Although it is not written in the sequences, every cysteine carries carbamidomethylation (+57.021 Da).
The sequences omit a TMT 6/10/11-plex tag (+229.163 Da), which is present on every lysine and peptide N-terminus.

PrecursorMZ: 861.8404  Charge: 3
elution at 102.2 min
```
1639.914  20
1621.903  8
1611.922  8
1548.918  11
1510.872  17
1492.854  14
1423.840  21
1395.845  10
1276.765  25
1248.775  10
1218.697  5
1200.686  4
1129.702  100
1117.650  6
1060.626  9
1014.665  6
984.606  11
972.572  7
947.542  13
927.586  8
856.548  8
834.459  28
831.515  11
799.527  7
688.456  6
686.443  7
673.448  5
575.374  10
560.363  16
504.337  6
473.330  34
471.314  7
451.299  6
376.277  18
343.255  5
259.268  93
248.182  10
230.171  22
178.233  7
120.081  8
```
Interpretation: NKLSLDFFSELGTLSPK, very high
Formula: C111[13C]12H198N23[15N]3O33
Calculated mass: 2582.4928 Da
Explained intensity: 56%
Cleavages seen: 11 of 16
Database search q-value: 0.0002
Protein match: Inner spore coat protein H (cotH, Q45535)
Residues: 92-108
Precursor neutral mass: 2582.499 Da
Annotated peaks: 120.081 [imm F], 230.171 [tag ion], 376.277 [y(1)], 451.299 [b(4)^2+], 473.330 [y(2)], 560.363 [y(3)], 673.448 [y(4)], 831.515 [y(6)], 1129.702 [b(6)], 1248.775 [a(7)], 1276.765 [b(7)], 1395.845 [a(8)], 1423.840 [b(8)], 1492.854 [b(9)-H2O], 1510.872 [b(9)], 1611.922 [a(10)], 1621.903 [b(10)-H2O], 1639.914 [b(10)]

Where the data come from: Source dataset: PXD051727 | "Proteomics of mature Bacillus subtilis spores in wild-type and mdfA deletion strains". Taxonomy: Bacillus subtilis PY79. The sample: strain: PY79; material: mature spores; extract: high pH reversed-phase peptide fraction; fraction: 8. The protease here was trypsin. The spectra were recorded on Orbitrap Fusion.